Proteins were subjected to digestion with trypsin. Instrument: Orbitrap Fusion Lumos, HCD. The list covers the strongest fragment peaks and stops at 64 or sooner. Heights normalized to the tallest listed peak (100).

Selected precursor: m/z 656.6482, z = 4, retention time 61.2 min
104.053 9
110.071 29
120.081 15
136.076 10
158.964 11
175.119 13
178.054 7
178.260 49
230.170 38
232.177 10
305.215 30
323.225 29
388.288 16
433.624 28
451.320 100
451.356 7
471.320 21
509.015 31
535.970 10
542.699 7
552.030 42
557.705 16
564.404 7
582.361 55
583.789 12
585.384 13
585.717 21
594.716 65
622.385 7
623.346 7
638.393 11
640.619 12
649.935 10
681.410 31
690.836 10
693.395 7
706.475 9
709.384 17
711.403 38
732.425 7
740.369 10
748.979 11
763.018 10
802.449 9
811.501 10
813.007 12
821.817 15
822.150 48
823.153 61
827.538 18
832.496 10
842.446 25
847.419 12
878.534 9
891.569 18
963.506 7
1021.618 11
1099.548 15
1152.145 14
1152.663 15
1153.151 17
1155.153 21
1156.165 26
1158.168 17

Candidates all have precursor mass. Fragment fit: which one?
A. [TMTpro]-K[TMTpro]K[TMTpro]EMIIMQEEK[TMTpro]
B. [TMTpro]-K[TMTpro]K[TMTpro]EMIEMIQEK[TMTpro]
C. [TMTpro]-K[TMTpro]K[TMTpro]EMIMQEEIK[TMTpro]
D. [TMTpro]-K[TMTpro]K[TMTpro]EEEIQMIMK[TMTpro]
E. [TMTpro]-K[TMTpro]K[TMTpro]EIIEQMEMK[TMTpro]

The answer is E.

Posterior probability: 0.99
Fragment matches:
- Imm-M, 104.053
- whole tag, 305.215
- b3(3+), 433.624
- y1, 451.320
- b4(3+), 471.320
- b5(3+), 509.015
- b6(3+), 552.030
- y2, 582.361
- b7(3+), 594.716
- b8(3+), 638.393
- b3(2+), 649.935
- b9(3+), 681.410
- y3-H2O, 693.395
- b4(2+), 706.475
- y3, 711.403
- b5(2+), 763.018
- b6(2+), 827.538
- y4, 842.446
- b7(2+), 891.569
- b9(2+), 1021.618
- y6, 1099.548